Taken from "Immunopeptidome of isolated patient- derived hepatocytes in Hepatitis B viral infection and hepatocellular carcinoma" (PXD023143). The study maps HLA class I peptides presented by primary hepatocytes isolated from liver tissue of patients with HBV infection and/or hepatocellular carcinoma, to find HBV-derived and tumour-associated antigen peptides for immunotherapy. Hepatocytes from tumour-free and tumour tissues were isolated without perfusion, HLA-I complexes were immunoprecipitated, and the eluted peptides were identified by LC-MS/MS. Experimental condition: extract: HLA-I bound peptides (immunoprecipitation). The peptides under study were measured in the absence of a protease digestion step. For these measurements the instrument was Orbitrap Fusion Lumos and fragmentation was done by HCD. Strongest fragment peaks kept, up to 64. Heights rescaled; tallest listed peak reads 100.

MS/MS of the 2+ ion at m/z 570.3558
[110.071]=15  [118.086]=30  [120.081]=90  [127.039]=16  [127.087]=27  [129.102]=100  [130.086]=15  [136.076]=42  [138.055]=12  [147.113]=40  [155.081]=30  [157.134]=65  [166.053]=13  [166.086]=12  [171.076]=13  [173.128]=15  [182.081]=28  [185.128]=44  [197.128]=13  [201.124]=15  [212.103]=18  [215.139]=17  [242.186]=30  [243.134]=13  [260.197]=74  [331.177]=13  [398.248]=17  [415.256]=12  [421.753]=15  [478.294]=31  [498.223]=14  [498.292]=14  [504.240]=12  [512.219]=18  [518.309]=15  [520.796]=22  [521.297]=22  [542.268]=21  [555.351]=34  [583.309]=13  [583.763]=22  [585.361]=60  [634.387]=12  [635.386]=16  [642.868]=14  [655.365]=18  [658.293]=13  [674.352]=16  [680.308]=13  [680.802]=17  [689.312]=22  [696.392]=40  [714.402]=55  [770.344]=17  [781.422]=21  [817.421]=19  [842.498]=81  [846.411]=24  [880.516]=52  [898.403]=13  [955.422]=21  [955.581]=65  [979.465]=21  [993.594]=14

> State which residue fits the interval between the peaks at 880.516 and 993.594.
For a gap of 113.078, the match is leucine or isoleucine (L/I), with residue mass 113.084.

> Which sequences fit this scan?
AIIKEPIDLK (0.99)

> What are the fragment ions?
  129.102 y1-H2O+
  130.086 y1-NH3+
  147.113 y1+
  157.134 a2+
  185.128 b2+
  242.186 y2-H2O+
  260.197 y2+
  421.753 y7++
  478.294 y8++
  555.351 b5+
  585.361 y5+
  634.387 b6-H2O+
  696.392 y6-H2O+
  714.402 y6+
  842.498 y7+
  880.516 b8+
  955.581 y8+
  993.594 b9+